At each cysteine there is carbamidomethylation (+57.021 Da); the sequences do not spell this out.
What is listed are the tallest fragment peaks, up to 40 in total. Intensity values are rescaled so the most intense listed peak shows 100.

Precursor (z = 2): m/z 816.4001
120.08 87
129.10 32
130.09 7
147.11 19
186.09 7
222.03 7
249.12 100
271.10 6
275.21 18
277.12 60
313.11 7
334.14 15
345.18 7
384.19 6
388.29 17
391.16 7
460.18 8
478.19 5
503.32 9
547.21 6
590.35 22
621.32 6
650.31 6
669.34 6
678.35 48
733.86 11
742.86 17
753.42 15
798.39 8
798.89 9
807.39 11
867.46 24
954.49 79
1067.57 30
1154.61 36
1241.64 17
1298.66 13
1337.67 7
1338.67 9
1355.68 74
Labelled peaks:
* 147.11 = y1
* 275.21 = y2
* 388.29 = y3
* 503.32 = y4
* 590.35 = y5
* 753.42 = y6
* 867.46 = y7
* 954.49 = y8
* 1067.57 = y9
* 1154.61 = y10
* 1241.64 = y11
* 621.32 = y11^2+
* 1298.66 = y12
* 1355.68 = y13
* 678.35 = y13^2+
* 742.86 = y14^2+
* 277.12 = b2
* 334.14 = b3
* 391.16 = b4
* 478.19 = b5
* 129.10 = y1-H2O
* 130.09 = y1-NH3
* 1337.67 = y13-H2O
* 669.34 = y13-H2O^2+
* 733.86 = y14-H2O^2+
* 460.18 = b5-H2O
* 547.21 = b6-H2O
* 249.12 = a2
* 807.39 = prec-H2O^2+
* 345.18 = internal GSSL
* 120.08 = Imm-F
* 1338.67 = y13-H2O isotope
Best candidate: FEGGSSLSNYSDLKK
Assignment confidence: 99%
Modified residues: none
Mass error: +1.1 ppm
Matched intensity: 94%
Bond coverage: 14 of 14
Protein's organism: Homo sapiens
Order not shown by the fragments: none

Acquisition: The sample was obtained from Homo sapiens. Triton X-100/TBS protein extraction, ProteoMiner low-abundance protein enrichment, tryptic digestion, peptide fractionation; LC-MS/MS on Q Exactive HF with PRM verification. The proteins had been digested by trypsin. The data were collected using HCD fragmentation.